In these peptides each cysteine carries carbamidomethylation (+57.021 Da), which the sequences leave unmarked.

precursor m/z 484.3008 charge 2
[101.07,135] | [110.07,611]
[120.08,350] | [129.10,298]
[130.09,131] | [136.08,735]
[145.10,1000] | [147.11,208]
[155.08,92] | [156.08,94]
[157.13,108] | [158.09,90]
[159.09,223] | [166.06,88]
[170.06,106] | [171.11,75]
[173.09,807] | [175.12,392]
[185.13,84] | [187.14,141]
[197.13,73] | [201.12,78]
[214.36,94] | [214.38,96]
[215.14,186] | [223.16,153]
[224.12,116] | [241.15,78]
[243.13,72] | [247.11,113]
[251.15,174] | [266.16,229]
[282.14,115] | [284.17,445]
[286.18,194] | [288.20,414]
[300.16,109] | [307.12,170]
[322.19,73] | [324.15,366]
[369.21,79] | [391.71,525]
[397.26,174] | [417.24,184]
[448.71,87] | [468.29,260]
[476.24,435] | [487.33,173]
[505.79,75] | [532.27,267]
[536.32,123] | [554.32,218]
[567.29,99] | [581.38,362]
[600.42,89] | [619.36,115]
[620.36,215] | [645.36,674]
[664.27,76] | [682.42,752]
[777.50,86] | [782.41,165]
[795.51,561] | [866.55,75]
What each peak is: {"147.11": "y1 +K", "284.17": "y2 +H", "397.26": "y3 +L", "468.29": "y4 +A", "581.38": "y5 +L", "682.42": "y6 +T", "795.51": "y7 +L", "866.55": "y8 +A", "173.09": "b2 +TA", "286.18": "b3 +L", "129.10": "y1-H2O", "130.09": "y1-NH3", "266.16": "y2-H2O", "777.50": "y7-H2O", "155.08": "b2-H2O", "369.21": "b4-H2O", "145.10": "a2", "322.19": "int. ALH", "110.07": "immonium H"}
Proposed peptide: TALTLALHK
P(correct): 0.99
PTMs: none; Formula: C44H78N12O12; Monoisotopic mass: 966.5862 Da; Mass error: +0.9 ppm; Share of listed intensity explained: 43%; Backbone bonds with an ion: 8 of 8; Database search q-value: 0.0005; Order not shown by the fragments: none

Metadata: Metaproteogenomic study of filamentous chemosynthetic microbial biofilms at a shallow-water CO2/H2S gas vent, comparing a young biofilm (grown 4 days on glass slides) with an established filament community on rocks. One sample of each stage was analysed by label-free metaproteomics, with metagenomes used for protein identification. Sample conditions: organism: microbial mat metagenome (Epsilon- and Gammaproteobacteria); material: filamentous microbial biofilm; setting: shallow-water marine gas vent, about 3 m depth; extract: total protein, Laemmli buffer and urea, in-gel trypsin digest; method: label-free nanoLC-MS/MS, C18, Q Exactive HF, data-dependent acquisition. Proteolytic enzyme: trypsin.